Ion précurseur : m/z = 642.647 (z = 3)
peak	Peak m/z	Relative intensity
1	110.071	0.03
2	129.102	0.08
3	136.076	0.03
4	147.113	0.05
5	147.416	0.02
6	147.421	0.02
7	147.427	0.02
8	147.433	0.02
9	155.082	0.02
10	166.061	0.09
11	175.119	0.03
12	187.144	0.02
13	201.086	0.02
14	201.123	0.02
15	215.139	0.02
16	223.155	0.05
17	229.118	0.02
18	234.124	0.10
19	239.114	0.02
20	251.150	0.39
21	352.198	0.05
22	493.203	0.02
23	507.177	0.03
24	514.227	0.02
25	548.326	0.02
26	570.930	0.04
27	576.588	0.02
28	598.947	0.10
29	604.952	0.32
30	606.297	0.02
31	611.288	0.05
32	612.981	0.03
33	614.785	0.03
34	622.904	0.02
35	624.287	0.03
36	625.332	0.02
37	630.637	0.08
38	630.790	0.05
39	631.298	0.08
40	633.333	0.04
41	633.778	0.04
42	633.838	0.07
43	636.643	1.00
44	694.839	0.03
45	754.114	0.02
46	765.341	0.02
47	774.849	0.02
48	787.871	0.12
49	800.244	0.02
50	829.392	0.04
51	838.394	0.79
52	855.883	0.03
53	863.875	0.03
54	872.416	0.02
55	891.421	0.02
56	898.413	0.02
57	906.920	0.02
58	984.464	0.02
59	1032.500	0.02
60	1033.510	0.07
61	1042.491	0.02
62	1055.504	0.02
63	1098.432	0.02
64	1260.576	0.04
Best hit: IHTGEKPYEC(+57.02)YIC(+57.02)KK - confident
Order taken from the database: G4-E5, P7-Y11, I12-K14
Annotation: imm(H) (110.071), y1-H2O (129.102), imm(Y) (136.076), y1 (147.113), a2 (223.155), internal HT (239.114), b2 (251.150), b3 (352.198), y4 (548.326), y14+++ (604.952), y9++ (630.790), prec-H2O+++ (636.643), y10++ (694.839), y12++ (787.871), y13-H2O++ (829.392), y13++ (838.394), y14-NH3++ (898.413), y14++ (906.920), y9 (1260.576)

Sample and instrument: Recorded for this sample: run type: standard. Spectra were acquired by HCD fragmentation. Material: synthetic peptides.